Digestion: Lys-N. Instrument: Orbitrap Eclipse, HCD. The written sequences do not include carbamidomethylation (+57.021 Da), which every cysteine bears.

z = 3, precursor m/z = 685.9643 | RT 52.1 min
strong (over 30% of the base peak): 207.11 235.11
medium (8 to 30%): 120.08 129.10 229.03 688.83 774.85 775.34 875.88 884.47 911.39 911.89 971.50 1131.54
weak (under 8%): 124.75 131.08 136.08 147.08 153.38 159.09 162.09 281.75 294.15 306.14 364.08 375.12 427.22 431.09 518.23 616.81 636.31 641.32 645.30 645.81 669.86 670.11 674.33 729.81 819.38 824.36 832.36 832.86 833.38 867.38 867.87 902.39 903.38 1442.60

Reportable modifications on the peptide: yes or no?
No, none to report.

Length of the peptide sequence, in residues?
The peptide is 19 residues long.

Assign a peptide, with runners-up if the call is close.
SFASDGDSGTCSPLRHSFQ
Reliability: 0.99

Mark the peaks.
120.08 Imm-F, 147.08 y1, 207.11 a2, 235.11 b2, 294.15 y2, 306.14 b3, 375.12 SDGD internal, 518.23 y4, 645.30 y11^2, 674.33 y5, 688.83 y12^2, 774.85 y14^2, 775.34 y14^2 13C, 832.36 y15^2, 832.86 y15^2 13C, 875.88 y16^2, 884.47 y7, 902.39 y17-H2O^2, 911.39 y17^2, 911.89 y17^2 13C, 971.50 y8, 1131.54 y9

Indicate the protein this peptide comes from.
Alpha-adducin (ADD1, P35611), residues 420 to 438.

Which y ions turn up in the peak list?
y1, y2, y4, y5, y7, y8, y9, y11, y12, y14, y15, y16 and y17.

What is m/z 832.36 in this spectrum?
m/z: 832.36 | Ion: y15^2 | Description: the last 15 residues (DGDSGTCSPLRHSFQ), charge 2+